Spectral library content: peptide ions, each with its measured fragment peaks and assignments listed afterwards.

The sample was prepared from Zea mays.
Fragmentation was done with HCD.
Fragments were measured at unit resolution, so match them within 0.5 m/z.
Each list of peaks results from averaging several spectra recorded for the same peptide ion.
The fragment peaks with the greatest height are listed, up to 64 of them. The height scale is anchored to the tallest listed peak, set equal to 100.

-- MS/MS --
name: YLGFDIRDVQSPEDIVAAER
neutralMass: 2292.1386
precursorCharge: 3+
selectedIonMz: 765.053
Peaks
129.10; I=8.51
130.13; I=7.32
136.07; I=52.93 "imm Y"
147.11; I=5.95
157.19; I=5.10 "y1-H2O"
158.03; I=5.16
173.19; I=5.43
175.12; I=16.26 "y1"
183.11; I=5.08
185.12; I=6.21
187.11; I=6.31
199.09; I=8.96
201.15; I=7.15
213.21; I=4.92
215.13; I=5.26
227.19; I=6.22
229.12; I=5.39
249.13; I=32.06 "a2"
250.12; I=5.13
251.13; I=6.97
272.25; I=5.35
276.11; I=12.07
277.21; I=8.74
342.12; I=9.41
375.28; I=5.52 "y3"
429.24; I=5.87 "y4-NH3"
446.26; I=11.35 "y4"
500.42; I=9.60 "y9^2+"
545.38; I=13.81 "y5"
625.35; I=4.98
651.43; I=6.39
658.43; I=13.00 "y6"
704.65; I=5.55
708.39; I=6.71
721.46; I=4.93
756.08; I=6.76
773.51; I=11.16 "y7"
774.51; I=5.32 "y7 isotope"
781.56; I=5.05
796.40; I=5.54
833.61; I=5.06
840.73; I=5.71
849.69; I=46.14 "y15^2+"
902.49; I=6.79 "y8"
903.53; I=5.80
907.18; I=13.61 "y16^2+"
910.68; I=6.81
911.56; I=5.16
973.58; I=6.67
974.74; I=5.47
980.58; I=7.24
982.62; I=5.24 "y9-NH3"
998.64; I=9.99
999.63; I=19.10 "y9"
1000.61; I=13.56 "y9 isotope"
1009.31; I=100.00 "y18^2+"
1010.31; I=8.49
1018.69; I=5.15
1065.86; I=11.52 "y19^2+"
1079.66; I=5.89 "b9"
1086.57; I=8.97 "y10"
1087.71; I=5.65 "y10 isotope"
1096.65; I=7.14
1253.66; I=9.42
Certainty: very high

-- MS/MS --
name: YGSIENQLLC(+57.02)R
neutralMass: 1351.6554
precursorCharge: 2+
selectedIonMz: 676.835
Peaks
129.22; I=56.98
136.07; I=70.31
221.09; I=31.93 "b2"
235.12; I=15.33
244.10; I=22.25
258.07; I=15.48
263.01; I=19.12
274.04; I=19.04
335.06; I=30.13 "y2"
375.08; I=15.41
510.15; I=10.74
544.43; I=15.04
561.23; I=40.09 "y4"
803.37; I=57.91 "y6"
804.43; I=22.30 "y6 isotope"
908.35; I=24.66
932.41; I=100.00 "y7"
933.42; I=52.73 "y7 isotope"
946.49; I=15.47
979.39; I=27.56
1079.48; I=22.42
1081.46; I=16.87
1132.52; I=18.24 "y9"
1189.57; I=25.20 "y10"
Certainty: very high

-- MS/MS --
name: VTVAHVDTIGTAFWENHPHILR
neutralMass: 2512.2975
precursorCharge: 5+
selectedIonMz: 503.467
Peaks
129.23; I=29.22
130.13; I=11.25
133.52; I=13.40
135.99; I=48.58
137.39; I=25.83
138.27; I=10.55
147.08; I=11.72
156.13; I=13.45
159.06; I=38.28 "imm W"
173.13; I=19.65
175.12; I=37.65 "y1"
185.20; I=13.15
187.11; I=13.02
197.18; I=15.33
201.14; I=13.49
204.16; I=10.43
215.13; I=18.16
217.08; I=12.32
235.15; I=30.27
251.17; I=11.20
288.26; I=17.54 "y2"
306.25; I=11.72
311.22; I=11.10
318.25; I=10.47
334.24; I=13.95
339.24; I=13.34
351.27; I=16.56
376.27; I=13.07
377.39; I=12.61
388.21; I=10.99
401.36; I=17.00 "y3"
409.31; I=12.61
490.45; I=11.37
499.53; I=19.54
508.41; I=18.95 "b5"
522.32; I=11.13
523.38; I=14.59
524.37; I=13.26
537.29; I=20.95
538.43; I=20.75 "y4"
539.36; I=12.73
584.40; I=17.59
585.46; I=12.39
592.72; I=10.94
593.46; I=11.54
601.60; I=43.85 "y9^2+"
607.44; I=10.94 "b6"
620.37; I=14.33
621.35; I=12.59
622.40; I=13.32
623.40; I=16.06
635.50; I=100.00 "y5"
636.49; I=28.69 "y5 isotope"
674.77; I=10.46
675.41; I=11.90
724.50; I=11.28
756.48; I=12.84
764.48; I=10.90
772.58; I=16.92 "y6"
791.55; I=12.12
793.60; I=10.65
805.62; I=11.04
823.52; I=18.26 "b8"
886.54; I=14.54 "y7"
Certainty: very high

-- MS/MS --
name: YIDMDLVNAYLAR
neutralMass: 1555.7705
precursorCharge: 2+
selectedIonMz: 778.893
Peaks
129.34; I=11.02
136.03; I=100.00
137.06; I=10.97
171.18; I=9.75
175.11; I=20.63 "y1"
185.13; I=8.12
217.14; I=8.26
219.09; I=9.53
229.16; I=10.12 "y2-NH3"
245.14; I=35.72
246.16; I=15.78
247.15; I=8.48
249.22; I=85.50 "a2"
250.21; I=12.05
271.19; I=7.71
277.22; I=17.30 "b2"
299.20; I=10.69
316.20; I=34.99
317.20; I=12.74
359.31; I=9.08 "y3"
362.16; I=16.17
384.41; I=8.92
392.27; I=39.89 "b3"
393.27; I=9.38 "b3 isotope"
475.27; I=10.62
522.43; I=13.96 "y4"
532.35; I=10.26
533.34; I=8.14
593.42; I=14.21 "y5"
594.42; I=8.45
603.42; I=10.69
604.40; I=9.36
674.45; I=9.61
675.47; I=8.81
707.51; I=44.56 "y6"
708.50; I=18.02 "y6 isotope"
788.50; I=13.93 "y7-H2O"
789.54; I=19.15 "y7-NH3"
806.57; I=42.75 "y7"
807.59; I=20.86 "y7 isotope"
817.55; I=45.92
818.54; I=32.76
859.55; I=24.18
860.56; I=23.35
861.61; I=8.53
919.65; I=36.16 "y8"
920.62; I=23.97 "y8 isotope"
930.57; I=35.25
931.58; I=38.11
932.50; I=12.49
1017.70; I=23.10
1018.68; I=17.58
1034.66; I=40.48 "y9"
1035.64; I=24.63
1077.68; I=16.02
1078.70; I=32.08
1079.64; I=11.86
1145.73; I=17.90
1146.73; I=12.96
1165.69; I=19.96 "y10"
1166.71; I=16.27 "y10 isotope"
1280.72; I=71.92 "y11"
1281.72; I=55.13 "y11 isotope"
1282.73; I=17.20
Certainty: very high